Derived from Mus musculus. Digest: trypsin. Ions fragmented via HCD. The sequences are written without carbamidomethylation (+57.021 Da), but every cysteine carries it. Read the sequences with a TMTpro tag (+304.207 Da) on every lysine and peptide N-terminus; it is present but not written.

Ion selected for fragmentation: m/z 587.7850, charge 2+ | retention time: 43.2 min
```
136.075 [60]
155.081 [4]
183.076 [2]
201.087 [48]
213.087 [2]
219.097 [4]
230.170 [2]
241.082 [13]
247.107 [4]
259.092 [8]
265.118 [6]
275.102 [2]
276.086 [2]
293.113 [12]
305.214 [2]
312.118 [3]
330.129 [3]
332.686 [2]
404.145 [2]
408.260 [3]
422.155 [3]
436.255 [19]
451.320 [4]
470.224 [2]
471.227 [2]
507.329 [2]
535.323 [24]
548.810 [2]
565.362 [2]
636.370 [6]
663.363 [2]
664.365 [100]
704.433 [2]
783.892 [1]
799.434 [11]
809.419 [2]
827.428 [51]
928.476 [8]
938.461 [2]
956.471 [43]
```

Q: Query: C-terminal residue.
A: Alanine, written A.

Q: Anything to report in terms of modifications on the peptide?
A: The answer is no.

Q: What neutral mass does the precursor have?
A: Result 1173.555 Da; calc: (m/z − 1.00728) × 2.

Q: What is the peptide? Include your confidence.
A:
* MVEYEEA - 95%

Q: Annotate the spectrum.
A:
| m/z | ion |
|---|---|
| 219.097 | y2+ |
| 436.255 | b1+ |
| 535.323 | b2+ |
| 664.365 | b3+ |
| 827.428 | b4+ |
| 956.471 | b5+ |
| 201.087 | y2-H2O+ |
| 330.129 | y3-H2O+ |
| 809.419 | b4-H2O+ |
| 938.461 | b5-H2O+ |
| 408.260 | a1+ |
| 507.329 | a2+ |
| 636.370 | a3+ |
| 799.434 | a4+ |
| 928.476 | a5+ |
| 241.082 | int(EE-H2O) |
| 259.092 | int(EE) |
| 265.118 | int(EY-CO) |
| 275.102 | int(EY-H2O) |
| 293.113 | int(EY) |
| 404.145 | int(EYE-H2O) |
| 422.155 | int(EYE) |
| 136.075 | immonium Y |
| 305.214 | intact tag |

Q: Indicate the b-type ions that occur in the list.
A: b1, b2, b3, b4 and b5.

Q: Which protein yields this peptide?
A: Ras-related protein Rab-5B (Rab5b, P61021), residues 142 to 148.